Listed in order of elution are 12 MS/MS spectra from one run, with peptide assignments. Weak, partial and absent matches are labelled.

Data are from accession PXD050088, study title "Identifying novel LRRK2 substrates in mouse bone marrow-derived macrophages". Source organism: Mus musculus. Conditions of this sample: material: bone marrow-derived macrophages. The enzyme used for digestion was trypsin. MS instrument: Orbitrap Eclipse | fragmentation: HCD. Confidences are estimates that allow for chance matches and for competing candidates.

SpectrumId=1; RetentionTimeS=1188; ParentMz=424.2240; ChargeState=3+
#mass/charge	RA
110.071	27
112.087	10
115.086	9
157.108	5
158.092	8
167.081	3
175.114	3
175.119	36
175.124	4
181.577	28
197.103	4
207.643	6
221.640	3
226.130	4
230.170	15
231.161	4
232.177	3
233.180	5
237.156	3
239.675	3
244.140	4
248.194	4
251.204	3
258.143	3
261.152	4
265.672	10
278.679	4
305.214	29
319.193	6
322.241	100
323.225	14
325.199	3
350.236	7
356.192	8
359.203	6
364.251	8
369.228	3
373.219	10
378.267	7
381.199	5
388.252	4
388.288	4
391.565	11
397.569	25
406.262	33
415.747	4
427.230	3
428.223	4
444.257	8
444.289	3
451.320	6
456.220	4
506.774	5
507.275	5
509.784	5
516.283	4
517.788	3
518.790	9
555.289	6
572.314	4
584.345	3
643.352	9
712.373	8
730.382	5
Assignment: (tmtpro)-RS(ph)AQAPTR
Posterior probability: 0.98
Modifications: a TMTpro tag on the N-terminus and phosphorylation on S2 | Chemical formula: C43[13C]7H89N16[15N]2O18P | Precursor mass error: -1.1 ppm | Bond coverage: 6 of 7 | Protein: Unconventional myosin-If (Myo1f, P70248) | Observed mass: 1269.650 Da
What each peak is: imm R-NH3 at 112.087, y1-H2O at 157.108, y1-NH3 at 158.092, y1 at 175.119, b1++ at 231.161, b2-H3PO4++ at 265.672, tag ion at 305.214, y3-NH3 at 356.192, y3 at 373.219, precursor-H3PO4+++ at 391.565, y4-NH3 at 427.230, y4 at 444.257, y5-NH3 at 555.289, y5 at 572.314, y6 at 643.352, y7-H3PO4 at 712.373

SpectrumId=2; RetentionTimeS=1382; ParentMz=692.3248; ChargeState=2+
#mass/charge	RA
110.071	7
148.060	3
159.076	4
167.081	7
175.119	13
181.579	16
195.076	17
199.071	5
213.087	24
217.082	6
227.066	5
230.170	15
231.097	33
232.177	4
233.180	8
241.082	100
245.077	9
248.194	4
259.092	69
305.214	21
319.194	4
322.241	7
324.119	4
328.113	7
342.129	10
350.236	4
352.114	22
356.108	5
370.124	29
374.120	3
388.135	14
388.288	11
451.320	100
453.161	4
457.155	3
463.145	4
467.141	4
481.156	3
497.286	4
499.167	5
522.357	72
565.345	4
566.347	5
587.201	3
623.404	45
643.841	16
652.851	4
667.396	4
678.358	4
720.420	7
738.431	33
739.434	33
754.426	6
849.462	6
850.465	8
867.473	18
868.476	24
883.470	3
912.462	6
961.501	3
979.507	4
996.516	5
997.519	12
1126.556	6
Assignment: (ac)-DTEEESAEK(tmtpro)
Posterior probability: 0.85
Also possible: (ac)-DTEEESEAK(tmtpro) (confidence 0.10)
The order of two neighbouring residues is in doubt.
Modifications: acetylation on the N-terminus and a TMTpro tag on K9 | Chemical formula: C50[13C]7H91N11[15N]2O26 | Precursor mass error: -1.7 ppm | Bond coverage: 5 of 8 | Observed mass: 1382.635 Da
What each peak is, assuming the first: internal SA at 159.076, internal ES-H2O at 199.071, internal ES at 217.082, a2 at 231.097, b2-H2O at 241.082, b2 at 259.092, tag ion at 305.214, b3-H2O at 370.124, b3 at 388.135, y1 at 451.320, b4-H2O at 499.167, y4-H2O at 720.420, y4 at 738.431, y5-H2O at 849.462, y5 at 867.473, y6 at 996.516

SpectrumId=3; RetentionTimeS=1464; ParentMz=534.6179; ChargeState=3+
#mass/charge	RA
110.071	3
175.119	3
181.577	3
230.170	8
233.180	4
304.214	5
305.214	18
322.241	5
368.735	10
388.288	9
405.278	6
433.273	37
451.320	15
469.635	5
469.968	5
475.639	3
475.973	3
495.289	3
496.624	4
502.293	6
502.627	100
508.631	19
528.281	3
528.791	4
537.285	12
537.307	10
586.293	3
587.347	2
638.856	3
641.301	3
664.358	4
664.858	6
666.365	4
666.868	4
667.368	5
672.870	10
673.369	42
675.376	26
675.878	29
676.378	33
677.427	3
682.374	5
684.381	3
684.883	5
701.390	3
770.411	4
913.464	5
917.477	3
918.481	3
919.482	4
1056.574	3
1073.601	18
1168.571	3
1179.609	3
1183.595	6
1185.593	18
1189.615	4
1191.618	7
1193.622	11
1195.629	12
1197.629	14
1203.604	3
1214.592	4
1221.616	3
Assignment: unknown
Observed mass: 1600.832 Da

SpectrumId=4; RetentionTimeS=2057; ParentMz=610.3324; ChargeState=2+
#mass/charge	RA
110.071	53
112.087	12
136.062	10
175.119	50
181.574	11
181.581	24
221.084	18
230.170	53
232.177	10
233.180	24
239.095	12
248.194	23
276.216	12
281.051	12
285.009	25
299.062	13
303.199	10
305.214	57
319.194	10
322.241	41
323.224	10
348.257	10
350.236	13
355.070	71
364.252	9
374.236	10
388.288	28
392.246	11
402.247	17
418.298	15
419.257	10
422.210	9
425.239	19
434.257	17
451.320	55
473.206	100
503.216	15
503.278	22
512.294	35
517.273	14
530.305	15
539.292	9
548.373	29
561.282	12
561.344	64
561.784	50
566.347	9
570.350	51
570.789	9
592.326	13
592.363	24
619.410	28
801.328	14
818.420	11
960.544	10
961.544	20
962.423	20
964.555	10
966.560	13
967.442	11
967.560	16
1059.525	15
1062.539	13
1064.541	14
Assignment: (tmtpro)-VSPDDVQR
Posterior probability: 0.35
Observed mass: 1218.650 Da
What each peak is: imm R-NH3 at 112.087, y1 at 175.119, tag ion at 305.214, y3 at 402.247, y4 at 517.273, b3-H2O at 570.350, b5 at 818.420

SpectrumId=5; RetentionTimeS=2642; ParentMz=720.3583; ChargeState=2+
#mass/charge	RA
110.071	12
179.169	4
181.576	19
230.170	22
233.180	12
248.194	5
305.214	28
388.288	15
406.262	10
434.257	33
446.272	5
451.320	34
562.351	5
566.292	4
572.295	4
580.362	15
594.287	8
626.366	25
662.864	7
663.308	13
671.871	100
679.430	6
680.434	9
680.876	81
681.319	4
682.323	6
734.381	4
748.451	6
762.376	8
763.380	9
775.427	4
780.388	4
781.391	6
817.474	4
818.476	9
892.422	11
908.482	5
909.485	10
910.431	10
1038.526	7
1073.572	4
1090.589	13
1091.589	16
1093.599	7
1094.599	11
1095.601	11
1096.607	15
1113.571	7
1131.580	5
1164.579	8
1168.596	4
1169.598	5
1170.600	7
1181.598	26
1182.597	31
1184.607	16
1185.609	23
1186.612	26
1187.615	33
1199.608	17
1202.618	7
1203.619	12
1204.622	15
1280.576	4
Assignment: unassigned
Observed mass: 1438.702 Da

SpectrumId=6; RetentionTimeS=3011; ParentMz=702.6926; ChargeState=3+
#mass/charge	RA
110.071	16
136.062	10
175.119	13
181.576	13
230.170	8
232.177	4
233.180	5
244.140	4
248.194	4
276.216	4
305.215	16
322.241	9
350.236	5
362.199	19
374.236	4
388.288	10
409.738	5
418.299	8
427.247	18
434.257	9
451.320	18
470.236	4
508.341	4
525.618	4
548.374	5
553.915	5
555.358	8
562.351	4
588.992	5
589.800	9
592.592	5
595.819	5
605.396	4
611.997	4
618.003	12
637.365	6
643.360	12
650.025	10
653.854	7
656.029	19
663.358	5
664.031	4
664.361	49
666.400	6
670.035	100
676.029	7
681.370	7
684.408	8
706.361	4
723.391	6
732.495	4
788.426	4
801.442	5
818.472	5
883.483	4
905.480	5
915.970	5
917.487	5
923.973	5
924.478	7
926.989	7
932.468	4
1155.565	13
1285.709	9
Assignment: (tmtpro)-ELRDLQPEPRPES(ph)R
Posterior probability: 0.90
Modifications: a TMTpro tag on the N-terminus and phosphorylation on S13 | Chemical formula: C80[13C]7H146N25[15N]2O31P | Precursor mass error: -1.5 ppm | Bond coverage: 4 of 13 | Protein: Suppressor of cytokine signaling 6 (Socs6, Q9JLY0) | Observed mass: 2105.056 Da
What each peak is: y1 at 175.119, y2-H3PO4 at 244.140, tag ion at 305.215, y6-H3PO4++ at 362.199, b4++ at 409.738, b1 at 434.257, y4-H3PO4 at 470.236, y10-H3PO4++ at 595.819, b8++ at 643.360, precursor-H3PO4+++ at 670.035, y6-H3PO4 at 723.391, b4-NH3 at 801.442, b4 at 818.472, b13-H3PO4++ at 917.487, b8 at 1285.709

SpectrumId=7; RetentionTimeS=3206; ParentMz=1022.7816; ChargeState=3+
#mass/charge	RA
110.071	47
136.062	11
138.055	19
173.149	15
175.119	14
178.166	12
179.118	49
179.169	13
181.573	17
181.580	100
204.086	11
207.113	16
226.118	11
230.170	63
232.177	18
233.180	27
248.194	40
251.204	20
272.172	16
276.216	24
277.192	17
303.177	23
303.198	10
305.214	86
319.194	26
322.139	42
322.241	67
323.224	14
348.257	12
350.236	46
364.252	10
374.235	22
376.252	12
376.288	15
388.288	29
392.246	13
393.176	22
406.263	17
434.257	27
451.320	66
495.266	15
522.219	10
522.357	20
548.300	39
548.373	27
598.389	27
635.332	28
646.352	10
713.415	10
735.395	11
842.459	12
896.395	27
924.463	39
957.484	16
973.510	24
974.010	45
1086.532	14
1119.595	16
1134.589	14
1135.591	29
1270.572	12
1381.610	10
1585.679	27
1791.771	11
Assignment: no peptide assigned
Observed mass: 3065.323 Da

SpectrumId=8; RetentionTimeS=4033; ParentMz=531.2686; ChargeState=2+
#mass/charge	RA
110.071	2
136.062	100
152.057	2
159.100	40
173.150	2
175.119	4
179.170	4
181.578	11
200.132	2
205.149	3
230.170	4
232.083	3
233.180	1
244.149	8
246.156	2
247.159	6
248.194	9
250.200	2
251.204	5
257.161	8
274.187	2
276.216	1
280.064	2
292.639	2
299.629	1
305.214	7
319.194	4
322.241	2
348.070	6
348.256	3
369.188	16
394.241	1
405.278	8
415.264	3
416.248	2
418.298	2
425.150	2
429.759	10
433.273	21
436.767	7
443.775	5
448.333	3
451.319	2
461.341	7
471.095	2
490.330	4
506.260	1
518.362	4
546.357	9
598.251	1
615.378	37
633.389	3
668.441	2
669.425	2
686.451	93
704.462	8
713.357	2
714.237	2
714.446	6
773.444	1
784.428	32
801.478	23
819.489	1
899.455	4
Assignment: unidentified
Observed mass: 1060.523 Da

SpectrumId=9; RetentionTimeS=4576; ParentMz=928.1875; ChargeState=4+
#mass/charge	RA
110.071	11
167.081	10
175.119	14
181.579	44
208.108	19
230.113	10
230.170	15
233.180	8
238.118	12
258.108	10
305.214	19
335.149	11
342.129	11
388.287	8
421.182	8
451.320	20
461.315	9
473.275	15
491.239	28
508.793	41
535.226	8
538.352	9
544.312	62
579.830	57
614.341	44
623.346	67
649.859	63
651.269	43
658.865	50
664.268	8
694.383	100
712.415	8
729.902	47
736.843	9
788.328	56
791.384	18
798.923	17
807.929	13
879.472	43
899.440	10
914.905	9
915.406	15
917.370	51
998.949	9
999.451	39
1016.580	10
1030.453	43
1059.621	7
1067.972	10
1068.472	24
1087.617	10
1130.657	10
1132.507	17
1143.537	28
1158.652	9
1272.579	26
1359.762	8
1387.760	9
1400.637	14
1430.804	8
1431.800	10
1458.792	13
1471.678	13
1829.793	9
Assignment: (tmtpro)-HSLSTLGSANC(cam)FVDSLYEGQDFDC(cam)NVSRAR
Posterior probability: 0.35
Observed mass: 3708.721 Da
What each peak is: imm H at 110.071, y1 at 175.119, tag ion at 305.214, b8++ at 544.312, b9++ at 579.830, y15++ at 915.406, a8 at 1059.621, b8 at 1087.617, a9 at 1130.657, b18++ at 1143.537, b9 at 1158.652, y15 at 1829.793

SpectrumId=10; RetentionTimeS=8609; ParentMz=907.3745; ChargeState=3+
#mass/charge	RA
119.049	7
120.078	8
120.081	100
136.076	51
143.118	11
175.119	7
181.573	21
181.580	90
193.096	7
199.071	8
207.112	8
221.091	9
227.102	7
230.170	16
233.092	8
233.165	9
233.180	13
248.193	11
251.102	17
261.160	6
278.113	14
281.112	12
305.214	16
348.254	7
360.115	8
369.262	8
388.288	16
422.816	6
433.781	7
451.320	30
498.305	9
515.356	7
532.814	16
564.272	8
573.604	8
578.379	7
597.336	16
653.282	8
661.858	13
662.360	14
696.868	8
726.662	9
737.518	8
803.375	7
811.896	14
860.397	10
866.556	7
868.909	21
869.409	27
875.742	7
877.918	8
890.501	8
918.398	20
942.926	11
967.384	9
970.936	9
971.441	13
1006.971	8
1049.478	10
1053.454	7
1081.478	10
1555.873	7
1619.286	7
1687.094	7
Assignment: unknown
Observed mass: 2719.102 Da

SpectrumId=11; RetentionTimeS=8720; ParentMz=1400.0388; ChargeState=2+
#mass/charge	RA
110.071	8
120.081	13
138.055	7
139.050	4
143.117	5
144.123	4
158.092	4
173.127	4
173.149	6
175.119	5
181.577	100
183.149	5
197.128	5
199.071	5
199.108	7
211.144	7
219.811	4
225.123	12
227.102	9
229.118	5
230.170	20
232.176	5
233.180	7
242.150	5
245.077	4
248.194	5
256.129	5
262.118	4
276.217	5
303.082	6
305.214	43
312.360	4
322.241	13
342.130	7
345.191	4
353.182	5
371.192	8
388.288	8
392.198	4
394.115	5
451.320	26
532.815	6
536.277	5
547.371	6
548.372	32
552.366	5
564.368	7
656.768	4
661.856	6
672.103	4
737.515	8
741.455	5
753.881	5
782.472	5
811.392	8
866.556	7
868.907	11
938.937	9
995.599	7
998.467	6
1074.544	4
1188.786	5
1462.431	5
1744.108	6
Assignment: not identified
Observed mass: 2798.063 Da

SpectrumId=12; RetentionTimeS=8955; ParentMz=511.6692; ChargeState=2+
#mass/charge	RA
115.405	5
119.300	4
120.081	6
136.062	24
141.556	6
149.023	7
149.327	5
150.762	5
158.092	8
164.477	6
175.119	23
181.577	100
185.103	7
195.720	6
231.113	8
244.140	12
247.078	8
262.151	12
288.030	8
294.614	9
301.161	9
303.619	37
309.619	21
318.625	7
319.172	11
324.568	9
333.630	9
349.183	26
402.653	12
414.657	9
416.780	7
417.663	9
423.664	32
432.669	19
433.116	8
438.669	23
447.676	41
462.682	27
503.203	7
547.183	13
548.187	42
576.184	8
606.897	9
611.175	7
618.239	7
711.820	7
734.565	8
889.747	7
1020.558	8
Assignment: no reliable match
Observed mass: 1021.324 Da